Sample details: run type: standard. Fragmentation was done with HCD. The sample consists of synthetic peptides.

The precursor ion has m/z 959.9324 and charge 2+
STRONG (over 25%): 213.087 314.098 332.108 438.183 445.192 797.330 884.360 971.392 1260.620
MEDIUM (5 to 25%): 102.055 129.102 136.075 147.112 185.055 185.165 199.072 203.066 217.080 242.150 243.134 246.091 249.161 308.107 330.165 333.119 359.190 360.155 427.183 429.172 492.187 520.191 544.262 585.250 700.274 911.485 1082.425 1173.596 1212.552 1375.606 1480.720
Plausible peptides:
* DSELVYLQSSPDFC(+57.02)MK, 0.99
Elemental formula: C83H127N19O29S2; Error: +0.7 ppm; Bonds covered: 11 of 15; Observed mass: 1917.850 Da
Peak labels: 102.055 is imm E; 129.102 is y1-H2O; 136.075 is imm Y; 147.112 is y1; 185.055 is b2-H2O; 199.072 is int SE-H2O; 203.066 is b2; 213.087 is int PD; 217.080 is int SE; 242.150 is int LQ; 243.134 is int EL; 308.107 is int FC(+57.02); 314.098 is b3-H2O; 330.165 is int SEL; 332.108 is b3; 360.155 is int PDF; 427.183 is b4-H2O; 438.183 is y3; 445.192 is b4; 544.262 is b5; 585.250 is y4; 700.274 is y5; 797.330 is y6; 884.360 is y7; 971.392 is y8; 1082.425 is y9-NH3; 1375.606 is y11